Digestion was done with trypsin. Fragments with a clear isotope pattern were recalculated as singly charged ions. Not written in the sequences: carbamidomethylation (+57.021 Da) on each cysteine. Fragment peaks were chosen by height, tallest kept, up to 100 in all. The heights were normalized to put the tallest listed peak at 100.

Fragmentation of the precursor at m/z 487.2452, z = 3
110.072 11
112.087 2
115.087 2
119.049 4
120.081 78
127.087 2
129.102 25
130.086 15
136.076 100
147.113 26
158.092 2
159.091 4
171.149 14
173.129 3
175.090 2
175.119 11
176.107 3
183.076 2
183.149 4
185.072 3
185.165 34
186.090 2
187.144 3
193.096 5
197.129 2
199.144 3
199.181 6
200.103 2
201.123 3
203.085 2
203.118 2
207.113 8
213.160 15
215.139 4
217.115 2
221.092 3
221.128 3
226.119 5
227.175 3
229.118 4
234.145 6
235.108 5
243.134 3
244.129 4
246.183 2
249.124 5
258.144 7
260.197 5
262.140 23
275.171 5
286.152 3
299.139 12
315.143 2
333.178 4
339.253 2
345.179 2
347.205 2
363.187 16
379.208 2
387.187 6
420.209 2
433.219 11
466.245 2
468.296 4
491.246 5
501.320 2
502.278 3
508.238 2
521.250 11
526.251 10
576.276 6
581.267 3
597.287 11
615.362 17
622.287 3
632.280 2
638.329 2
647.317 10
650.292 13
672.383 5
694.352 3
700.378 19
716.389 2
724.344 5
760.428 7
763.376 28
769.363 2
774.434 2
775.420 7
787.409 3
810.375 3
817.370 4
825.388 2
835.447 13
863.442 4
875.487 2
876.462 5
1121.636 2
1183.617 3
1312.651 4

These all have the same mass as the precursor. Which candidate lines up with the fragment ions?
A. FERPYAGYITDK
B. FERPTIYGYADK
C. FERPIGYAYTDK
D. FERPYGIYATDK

C = FERPIGYAYTDK. Matched b and y ions by option: 7 for A, 7 for B, 12 for C and 9 for D.

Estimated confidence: 99%
Fragment annotation:
  147.113 y1
  262.140 y2
  363.187 y3
  526.251 y4
  597.287 y5
  817.370 y7
  1183.617 y10
  1312.651 y11
  433.219 b3
  217.115 b3++
  700.378 b6
  863.442 b7
  129.102 y1-H2O
  130.086 y1-NH3
  244.129 y2-H2O
  345.179 y3-H2O
  508.238 y4-H2O
  249.124 a2
  672.383 a6
  835.447 a7
  193.096 GY-CO internal
  207.113 YA-CO internal
  221.092 GY internal
  235.108 YA internal
  286.152 ER internal
  112.087 imm(R-NH3)
  120.081 imm(F)
  136.076 imm(Y)